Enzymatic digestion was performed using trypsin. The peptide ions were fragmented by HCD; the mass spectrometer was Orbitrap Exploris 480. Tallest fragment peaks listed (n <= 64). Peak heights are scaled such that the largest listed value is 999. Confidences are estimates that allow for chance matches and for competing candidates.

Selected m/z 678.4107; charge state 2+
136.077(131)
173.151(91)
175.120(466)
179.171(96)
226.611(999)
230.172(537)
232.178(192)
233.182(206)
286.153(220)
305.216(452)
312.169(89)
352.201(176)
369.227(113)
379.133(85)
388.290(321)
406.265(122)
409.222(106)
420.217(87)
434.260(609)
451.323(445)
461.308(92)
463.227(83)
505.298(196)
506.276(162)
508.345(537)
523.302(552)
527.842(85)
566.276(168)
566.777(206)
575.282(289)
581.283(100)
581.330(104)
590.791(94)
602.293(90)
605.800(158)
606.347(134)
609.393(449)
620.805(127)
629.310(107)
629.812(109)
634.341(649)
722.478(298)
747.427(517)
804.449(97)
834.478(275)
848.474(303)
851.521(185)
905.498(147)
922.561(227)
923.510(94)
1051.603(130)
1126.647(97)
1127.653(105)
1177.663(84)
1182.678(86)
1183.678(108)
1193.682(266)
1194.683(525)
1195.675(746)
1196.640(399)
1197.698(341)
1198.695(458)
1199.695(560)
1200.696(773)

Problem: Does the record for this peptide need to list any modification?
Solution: Yes, the peptide carries a TMTpro tag on the N-terminus and a TMTpro tag on K7.

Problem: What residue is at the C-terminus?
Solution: Lysine, symbol K.

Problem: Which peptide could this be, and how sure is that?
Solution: [TMTpro]-EAELTGK[TMTpro] (secure)

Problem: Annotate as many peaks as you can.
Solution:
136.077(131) n/a
173.151(91) n/a
175.120(466) n/a
179.171(96) n/a
226.611(999) n/a
230.172(537) n/a
232.178(192) n/a
233.182(206) n/a
286.153(220) n/a
305.216(452) whole tag
312.169(89) n/a
352.201(176) n/a
369.227(113) n/a
379.133(85) n/a
388.290(321) n/a
406.265(122) a1
409.222(106) n/a
420.217(87) n/a
434.260(609) b1
451.323(445) y1
461.308(92) n/a
463.227(83) n/a
505.298(196) b2
506.276(162) n/a
508.345(537) y2
523.302(552) n/a
527.842(85) n/a
566.276(168) n/a
566.777(206) n/a
575.282(289) n/a
581.283(100) n/a
581.330(104) n/a
590.791(94) n/a
602.293(90) n/a
605.800(158) n/a
606.347(134) a3
609.393(449) y3
620.805(127) n/a
629.310(107) n/a
629.812(109) n/a
634.341(649) b3
722.478(298) y4
747.427(517) b4
804.449(97) n/a
834.478(275) n/a
848.474(303) b5
851.521(185) y5
905.498(147) b6
922.561(227) y6
923.510(94) n/a
1051.603(130) n/a
1126.647(97) n/a
1127.653(105) n/a
1177.663(84) n/a
1182.678(86) n/a
1183.678(108) n/a
1193.682(266) n/a
1194.683(525) n/a
1195.675(746) n/a
1196.640(399) n/a
1197.698(341) n/a
1198.695(458) n/a
1199.695(560) n/a
1200.696(773) n/a

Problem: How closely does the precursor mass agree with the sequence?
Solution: Referenced to the computed m/z of 678.4049, the error is +8.5 ppm.

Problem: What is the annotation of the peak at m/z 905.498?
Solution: m/z 905.498 is due to b6, that is, the first 6 residues (EAELTG), charge 1+.

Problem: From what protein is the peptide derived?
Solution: FERM domain-containing protein 4A (Frmd4a, Q8BIE6), residues 401 to 407.

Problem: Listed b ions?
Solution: b1, b2, b3, b4, b5 and b6.